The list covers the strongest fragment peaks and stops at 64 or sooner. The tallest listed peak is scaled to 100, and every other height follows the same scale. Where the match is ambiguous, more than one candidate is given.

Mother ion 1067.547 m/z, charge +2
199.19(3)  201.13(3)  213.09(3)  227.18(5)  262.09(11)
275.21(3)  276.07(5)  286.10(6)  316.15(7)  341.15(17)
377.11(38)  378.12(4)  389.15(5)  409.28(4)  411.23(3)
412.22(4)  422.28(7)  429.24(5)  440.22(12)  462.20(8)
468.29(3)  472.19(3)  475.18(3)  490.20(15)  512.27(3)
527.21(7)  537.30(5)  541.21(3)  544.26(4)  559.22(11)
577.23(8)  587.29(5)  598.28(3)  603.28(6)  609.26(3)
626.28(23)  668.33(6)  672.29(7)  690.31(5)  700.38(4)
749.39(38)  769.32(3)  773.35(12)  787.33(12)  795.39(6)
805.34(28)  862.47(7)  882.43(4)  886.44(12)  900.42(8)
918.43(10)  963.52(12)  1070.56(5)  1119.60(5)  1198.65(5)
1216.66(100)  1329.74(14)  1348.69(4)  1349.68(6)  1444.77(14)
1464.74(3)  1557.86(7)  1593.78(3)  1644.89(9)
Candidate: TC[Carbamidomethyl]DLSLDIPGVTLPDDFKK
Assignment confidence: 0.99
Competing matches: -
Mods: carbamidomethylation on C2; Share of listed intensity explained: 69%; Backbone bonds with an ion: 14 of 18; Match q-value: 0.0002; Protein match: Calponin-homology (CH) domain-containing protein (NEMVEDRAFT_v1g239614, A7RNL3); Protein positions: 2522-2540
Identified fragments: b2 at 262.09 | y2 at 275.21 | internal C[Carbamidomethyl]D at 276.07 | internal DLS at 316.15 | b3 at 377.11 | internal C[Carbamidomethyl]DL at 389.15 | y3 at 422.28 | internal DLSL at 429.24 | a4 at 462.20 | b4-H2O at 472.19 | internal PDDF at 475.18 | b4 at 490.20 | y4 at 537.30 | b5-H2O at 559.22 | b5 at 577.23 | internal PDDFK at 603.28 | b6 at 690.31 | y6 at 749.39 | b7-H2O at 787.33 | b7 at 805.34 | y7 at 862.47 | b8-H2O at 900.42 | b8 at 918.43 | y8 at 963.52 | y10 at 1119.60 | y11-H2O at 1198.65 | y11 at 1216.66 | y12 at 1329.74 | y13 at 1444.77 | b14-H2O at 1464.74 | y14 at 1557.86 | y15 at 1644.89

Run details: Material from Nematostella vectensis was analysed. Experimental condition: material: whole polyps (3 females pooled); strain: North Carolina population; treatment: control (20 °C, normal conditions). Proteins were cut into peptides with trypsin. MS instrument: Q Exactive | fragmentation: HCD.